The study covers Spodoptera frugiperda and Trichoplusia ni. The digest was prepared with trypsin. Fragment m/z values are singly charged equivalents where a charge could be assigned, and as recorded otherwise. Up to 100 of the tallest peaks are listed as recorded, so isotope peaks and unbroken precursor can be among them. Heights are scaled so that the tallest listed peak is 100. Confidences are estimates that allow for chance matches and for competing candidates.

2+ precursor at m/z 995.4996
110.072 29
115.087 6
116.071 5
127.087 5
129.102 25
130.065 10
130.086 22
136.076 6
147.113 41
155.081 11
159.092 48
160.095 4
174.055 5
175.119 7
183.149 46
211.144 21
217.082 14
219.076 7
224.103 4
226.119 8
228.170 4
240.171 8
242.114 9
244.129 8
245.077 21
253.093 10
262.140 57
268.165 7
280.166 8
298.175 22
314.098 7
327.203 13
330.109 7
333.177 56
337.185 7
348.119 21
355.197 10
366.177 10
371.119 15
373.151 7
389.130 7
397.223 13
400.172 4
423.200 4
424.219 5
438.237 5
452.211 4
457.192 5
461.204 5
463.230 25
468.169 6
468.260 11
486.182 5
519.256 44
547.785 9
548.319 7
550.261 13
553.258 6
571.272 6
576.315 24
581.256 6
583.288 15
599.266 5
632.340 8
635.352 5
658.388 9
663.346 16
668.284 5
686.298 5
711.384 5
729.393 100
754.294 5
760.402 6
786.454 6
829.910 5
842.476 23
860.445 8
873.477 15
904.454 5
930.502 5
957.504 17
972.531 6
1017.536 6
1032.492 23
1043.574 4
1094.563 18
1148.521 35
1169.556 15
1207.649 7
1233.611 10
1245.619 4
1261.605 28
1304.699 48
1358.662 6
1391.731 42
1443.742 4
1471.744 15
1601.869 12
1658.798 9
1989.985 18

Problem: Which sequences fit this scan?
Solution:
1. DESGPISPLHDIPLWADK (confident, 99%)

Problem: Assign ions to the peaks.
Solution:
immonium H: 110.072
int GP-CO: 127.087
y1-H2O: 129.102
y1-NH3: 130.086
y1: 147.113
int GP: 155.081
immonium W: 159.092
immonium W+i: 160.095
int PI-CO: 183.149
int PI: 211.144
a2: 217.082
int SGP-H2O: 224.103
int SGP: 242.114
y2-H2O: 244.129
b2: 245.077
int HD: 253.093
y2: 262.140
int GPI: 268.165
int PIS-H2O: 280.166
int PIS: 298.175
b3-H2O: 314.098
y3: 333.177
int SGPI: 355.197
int LHD: 366.177
b4-H2O: 371.119
int WAD: 373.151
b4: 389.130
int PLW: 397.223
int PLHD: 463.230
b5-H2O: 468.169
int PLWA: 468.260
b5: 486.182
y4: 519.256
y9(2+): 547.785
a6: 571.272
int PLHDI: 576.315
b6-H2O: 581.256
int PLWAD: 583.288
b6: 599.266
y5: 632.340
b7-H2O: 668.284
b7: 686.298
y6-H2O: 711.384
y6: 729.393
y7: 842.476
y8: 957.504
y9: 1094.563
b11: 1148.521
y10: 1207.649
a12: 1233.611
b12: 1261.605
y11: 1304.699
b13: 1358.662
y12: 1391.731
a14: 1443.742
b14: 1471.744
y14: 1601.869
precursor: 1989.985

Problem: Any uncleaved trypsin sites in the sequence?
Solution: There are none.